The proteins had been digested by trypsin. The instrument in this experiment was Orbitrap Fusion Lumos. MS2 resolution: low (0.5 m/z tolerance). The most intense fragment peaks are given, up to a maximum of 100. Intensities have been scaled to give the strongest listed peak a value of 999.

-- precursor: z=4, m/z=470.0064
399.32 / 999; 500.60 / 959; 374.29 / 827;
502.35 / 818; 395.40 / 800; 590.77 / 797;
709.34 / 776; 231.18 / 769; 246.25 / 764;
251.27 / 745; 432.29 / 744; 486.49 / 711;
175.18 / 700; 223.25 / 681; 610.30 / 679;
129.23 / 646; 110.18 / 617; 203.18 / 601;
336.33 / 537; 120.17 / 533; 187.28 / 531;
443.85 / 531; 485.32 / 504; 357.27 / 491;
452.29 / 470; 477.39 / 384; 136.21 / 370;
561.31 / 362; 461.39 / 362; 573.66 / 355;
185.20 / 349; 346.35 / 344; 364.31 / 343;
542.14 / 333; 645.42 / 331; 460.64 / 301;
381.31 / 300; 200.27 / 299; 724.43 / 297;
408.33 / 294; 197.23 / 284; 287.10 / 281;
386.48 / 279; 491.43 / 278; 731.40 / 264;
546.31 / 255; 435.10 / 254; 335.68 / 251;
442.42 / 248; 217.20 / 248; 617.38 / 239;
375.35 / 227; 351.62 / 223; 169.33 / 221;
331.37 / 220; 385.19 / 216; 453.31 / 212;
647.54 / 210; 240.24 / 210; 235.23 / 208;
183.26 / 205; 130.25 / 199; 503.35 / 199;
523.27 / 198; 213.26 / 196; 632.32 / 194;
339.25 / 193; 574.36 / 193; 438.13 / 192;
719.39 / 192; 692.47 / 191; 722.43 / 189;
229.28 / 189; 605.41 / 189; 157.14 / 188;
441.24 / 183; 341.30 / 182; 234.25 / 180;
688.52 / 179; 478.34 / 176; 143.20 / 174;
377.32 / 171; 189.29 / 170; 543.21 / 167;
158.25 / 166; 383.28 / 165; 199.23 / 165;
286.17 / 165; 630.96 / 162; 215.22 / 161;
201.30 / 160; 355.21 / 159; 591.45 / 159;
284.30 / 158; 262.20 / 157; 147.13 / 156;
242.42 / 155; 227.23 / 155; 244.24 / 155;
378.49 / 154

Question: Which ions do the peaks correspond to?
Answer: 110.18 H immonium, 157.14 y1-H2O, 175.18 y1, 223.25 a2, 246.25 y2, 251.27 b2, 336.33 a3, 364.31 b3, 374.29 y3, 375.35 y3 13C, 395.40 b7^2, 443.85 b8^2, 477.39 b4, 500.60 b9^2, 502.35 y4, 503.35 y4 13C, 605.41 b5, 617.38 y5, 630.96 b11^2, 688.52 b12^2, 731.40 y6

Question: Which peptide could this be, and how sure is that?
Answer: HILLKPSPIM(+15.99)NDQQAR (confident, 99%)

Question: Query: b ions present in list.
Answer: b2, b3, b4, b5, b7, b8, b9, b11 and b12.

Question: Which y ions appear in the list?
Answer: y1, y2, y3, y4, y5 and y6.